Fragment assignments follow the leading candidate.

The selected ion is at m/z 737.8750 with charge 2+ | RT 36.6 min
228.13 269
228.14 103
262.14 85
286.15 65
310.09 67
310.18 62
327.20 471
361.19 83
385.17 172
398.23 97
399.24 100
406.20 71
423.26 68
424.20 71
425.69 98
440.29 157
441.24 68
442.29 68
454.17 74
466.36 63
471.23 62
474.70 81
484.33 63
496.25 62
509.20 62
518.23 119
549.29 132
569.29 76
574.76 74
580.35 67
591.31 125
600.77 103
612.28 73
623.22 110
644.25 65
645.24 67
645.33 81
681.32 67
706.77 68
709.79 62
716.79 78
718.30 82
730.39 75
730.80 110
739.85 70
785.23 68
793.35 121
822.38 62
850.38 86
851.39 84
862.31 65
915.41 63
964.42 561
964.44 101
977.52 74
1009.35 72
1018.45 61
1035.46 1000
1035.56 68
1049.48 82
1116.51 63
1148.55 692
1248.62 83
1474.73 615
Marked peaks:
262.14	y2
549.29	y5
793.35	y7
850.38	y8
425.69	y8++
964.42	y9
1035.46	y10
518.23	y10++
1148.55	y11
681.32	y13++
228.13	b2
327.20	b3
440.29	b4
310.18	b3-NH3
423.26	b4-NH3
1474.73	p
Interpretation: LNVIANGEDTSVN[+0.9840]K
Certainty: firm, 98%
Next best: n/a
Molecular formula: C61H103N17O25
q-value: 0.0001
Measured neutral mass: 1473.735 Da

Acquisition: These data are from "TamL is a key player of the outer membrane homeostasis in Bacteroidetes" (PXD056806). Sampled organism(s): Flavobacterium johnsoniae. Conditions of this sample: medium: CYE medium. Digestion enzyme: trypsin. Which instrument? timsTOF Pro.